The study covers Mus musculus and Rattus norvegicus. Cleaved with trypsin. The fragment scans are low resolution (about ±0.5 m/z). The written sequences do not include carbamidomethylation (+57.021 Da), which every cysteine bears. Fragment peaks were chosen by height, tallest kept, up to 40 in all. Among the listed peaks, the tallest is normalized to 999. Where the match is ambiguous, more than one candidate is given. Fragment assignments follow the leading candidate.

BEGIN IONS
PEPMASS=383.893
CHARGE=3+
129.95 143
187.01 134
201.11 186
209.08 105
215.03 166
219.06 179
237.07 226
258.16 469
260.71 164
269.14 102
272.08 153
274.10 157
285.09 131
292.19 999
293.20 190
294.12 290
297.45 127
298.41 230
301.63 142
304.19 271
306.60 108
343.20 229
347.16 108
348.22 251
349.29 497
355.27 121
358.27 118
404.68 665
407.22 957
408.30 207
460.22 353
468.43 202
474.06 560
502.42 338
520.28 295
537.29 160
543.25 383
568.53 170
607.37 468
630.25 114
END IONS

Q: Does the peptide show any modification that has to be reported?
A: None.

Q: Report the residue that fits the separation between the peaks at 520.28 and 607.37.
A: Gap of 87.09 observed, consistent with residue mass 87.03 for serine (S).

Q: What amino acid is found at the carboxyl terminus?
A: Lysine [K].

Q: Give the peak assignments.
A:
ion	m/z
y2 +FK	294.12
y3 +L	407.22
y4 +L	520.28
y4(2+)	260.71
y5 +S	607.37
y5(2+)	304.19
b2 +TR	258.16
b3(2+) +D	187.01
b5 +GL	543.25
b5(2+)	272.08
b6 +S	630.25
b9(2+) +LLF	502.42
b6-18(2+)	306.60
y3 M+1	408.30

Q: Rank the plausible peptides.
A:
1) TRDGLSLLFK (confidence 0.99)

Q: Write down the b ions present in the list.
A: b2, b3, b5, b6 and b9.